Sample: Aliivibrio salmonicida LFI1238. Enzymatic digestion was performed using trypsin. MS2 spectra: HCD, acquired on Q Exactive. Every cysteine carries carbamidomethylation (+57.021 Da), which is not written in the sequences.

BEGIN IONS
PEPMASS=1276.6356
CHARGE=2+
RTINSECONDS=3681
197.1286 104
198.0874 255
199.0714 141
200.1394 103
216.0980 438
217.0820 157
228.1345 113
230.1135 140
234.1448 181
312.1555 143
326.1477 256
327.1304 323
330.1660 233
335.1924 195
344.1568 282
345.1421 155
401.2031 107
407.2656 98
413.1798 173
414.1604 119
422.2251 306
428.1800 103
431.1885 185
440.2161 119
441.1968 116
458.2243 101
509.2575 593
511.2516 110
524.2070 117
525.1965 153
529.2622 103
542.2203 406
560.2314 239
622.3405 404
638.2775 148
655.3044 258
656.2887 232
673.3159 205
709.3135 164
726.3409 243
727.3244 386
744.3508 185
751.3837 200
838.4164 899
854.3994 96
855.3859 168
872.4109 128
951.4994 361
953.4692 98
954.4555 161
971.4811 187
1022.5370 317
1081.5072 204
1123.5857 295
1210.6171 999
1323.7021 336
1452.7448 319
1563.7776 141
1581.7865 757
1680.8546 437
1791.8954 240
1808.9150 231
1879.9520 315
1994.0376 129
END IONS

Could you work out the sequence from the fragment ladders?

Neutral mass 2551.257 Da (precursor m/z 1276.6356, 2+).

We read the y series from the C-terminus, starting from water plus a proton (19.018):
y2 234.1448: +215.1270 = perhaps K + S (order unknown)
y3 335.1924: +101.0476 = T
y4 422.2251: +87.0327 = S
y5 509.2575: +87.0324 = S
y6 622.3405: +113.0830 = L/I
y7 751.3837: +129.0432 = E
y8 838.4164: +87.0327 = S
y9 951.4994: +113.0830 = L/I
y10 1022.5370: +71.0376 = A
y11 1123.5857: +101.0487 = T
y12 1210.6171: +87.0314 = S
y13 1323.7021: +113.0850 = L/I
y14 1452.7448: +129.0427 = E
y15 1581.7865: +129.0417 = E
y16 1680.8546: +99.0681 = V
y17 1808.9150: +128.0604 = Q
y18 1879.9520: +71.0370 = A
Last y ion to MH+: 672.31 = a stretch that the mass alone does not identify

b ladder, read from the N-terminal end, beginning with a proton (1.007):
b2 216.0980: +215.0907 = perhaps N + T, or Q + S (order unknown)
b3 344.1568: +128.0588 = Q
b4 431.1885: +87.0317 = S
b5 560.2314: +129.0429 = E
b6 673.3159: +113.0845 = L/I
b7 744.3508: +71.0349 = A
b8 872.4109: +128.0601 = Q
b9 971.4811: +99.0702 = V

From these steps alone: (215.0907 Da)QSELAQVEELSTALSELSST(215.1270 Da). L = Leu or Ile.

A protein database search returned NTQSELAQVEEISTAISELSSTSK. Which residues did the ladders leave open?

215.0907 = NT (calculated 215.091)
215.1270 = SK (calculated 215.127)
The peptide's calculated mass is 2551.250 Da.

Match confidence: 99%
Peak assignments:
  198.0874 b2-H2O
  199.0714 b2-NH3
  200.1394 int(QV-CO)
  216.0980 b2
  217.0820 int(SE)
  228.1345 int(QV)
  230.1135 int(TQ)
  234.1448 y2
  312.1555 int(SEL-H2O)
  326.1477 b3-H2O
  327.1304 b3-NH3
  330.1660 int(SEL)
  335.1924 y3
  344.1568 b3
  345.1421 int(QSE)
  401.2031 int(SELA)
  413.1798 b4-H2O
  414.1604 b4-NH3
  422.2251 y4
  431.1885 b4
  458.2243 int(QSEL)
  509.2575 y5
  542.2203 b5-H2O
  560.2314 b5
  622.3405 y6
  655.3044 b6-H2O
  656.2887 b6-NH3
  673.3159 b6
  726.3409 b7-H2O
  727.3244 b7-NH3
  744.3508 b7
  751.3837 y7
  838.4164 y8
  854.3994 b8-H2O
  855.3859 b8-NH3
  872.4109 b8
  951.4994 y9
  953.4692 b9-H2O
  954.4555 b9-NH3
  971.4811 b9
  1022.5370 y10
  1123.5857 y11
  1210.6171 y12
  1323.7021 y13
  1452.7448 y14
  1563.7776 y15-H2O
  1581.7865 y15
  1680.8546 y16
  1791.8954 y17-NH3
  1808.9150 y17
  1879.9520 y18